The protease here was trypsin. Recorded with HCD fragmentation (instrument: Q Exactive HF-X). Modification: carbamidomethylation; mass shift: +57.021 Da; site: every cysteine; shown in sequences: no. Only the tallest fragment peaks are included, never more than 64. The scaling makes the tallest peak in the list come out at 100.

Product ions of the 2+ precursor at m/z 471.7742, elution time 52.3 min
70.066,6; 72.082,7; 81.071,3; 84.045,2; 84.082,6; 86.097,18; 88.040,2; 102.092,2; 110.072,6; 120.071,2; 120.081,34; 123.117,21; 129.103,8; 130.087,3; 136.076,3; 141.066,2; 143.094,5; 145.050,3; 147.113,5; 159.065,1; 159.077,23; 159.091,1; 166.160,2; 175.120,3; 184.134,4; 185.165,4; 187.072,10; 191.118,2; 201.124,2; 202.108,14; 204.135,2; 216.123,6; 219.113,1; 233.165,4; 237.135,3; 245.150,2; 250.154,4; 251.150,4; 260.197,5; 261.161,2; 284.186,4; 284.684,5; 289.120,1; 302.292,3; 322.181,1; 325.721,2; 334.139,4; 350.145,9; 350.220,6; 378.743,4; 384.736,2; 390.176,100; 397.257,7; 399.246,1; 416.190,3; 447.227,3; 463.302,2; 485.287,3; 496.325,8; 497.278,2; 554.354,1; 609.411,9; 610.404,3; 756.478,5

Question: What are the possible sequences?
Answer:
* DAFLVHLK (0.99)

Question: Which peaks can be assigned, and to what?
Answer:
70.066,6 ?; 72.082,7 V immonium; 81.071,3 ?; 84.045,2 ?; 84.082,6 K-NH3 immonium; 86.097,18 L/I immonium; 88.040,2 a1+; 102.092,2 ?; 110.072,6 H immonium; 120.071,2 ?; 120.081,34 F immonium; 123.117,21 ?; 129.103,8 y1-H2O+; 130.087,3 y1-NH3+; 136.076,3 ?; 141.066,2 ?; 143.094,5 ?; 145.050,3 ?; 147.113,5 y1+; 159.065,1 ?; 159.077,23 a2+; 159.091,1 ?; 166.160,2 ?; 175.120,3 ?; 184.134,4 ?; 185.165,4 ?; 187.072,10 b2+; 191.118,2 ?; 201.124,2 ?; 202.108,14 ?; 204.135,2 ?; 216.123,6 ?; 219.113,1 ?; 233.165,4 ?; 237.135,3 ?; 245.150,2 ?; 250.154,4 ?; 251.150,4 ?; 260.197,5 y2+; 261.161,2 ?; 284.186,4 ?; 284.684,5 ?; 289.120,1 ?; 302.292,3 ?; 322.181,1 ?; 325.721,2 ?; 334.139,4 b3+; 350.145,9 ?; 350.220,6 internal LVH; 378.743,4 y6++; 384.736,2 ?; 390.176,100 ?; 397.257,7 y3+; 399.246,1 ?; 416.190,3 ?; 447.227,3 b4+; 463.302,2 internal LVHL; 485.287,3 ?; 496.325,8 y4+; 497.278,2 ?; 554.354,1 ?; 609.411,9 y5+; 610.404,3 ?; 756.478,5 y6+

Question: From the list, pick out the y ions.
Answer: y1, y2, y3, y4, y5 and y6.

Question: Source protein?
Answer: Aldehyde dehydrogenase (Esi_0308_0033, D7FWM1), residues 340 to 347.

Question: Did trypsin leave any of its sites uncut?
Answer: None.

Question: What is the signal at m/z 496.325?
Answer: m/z 496.325 is labelled y4+, which refers to the last 4 residues (VHLK), charge 1+.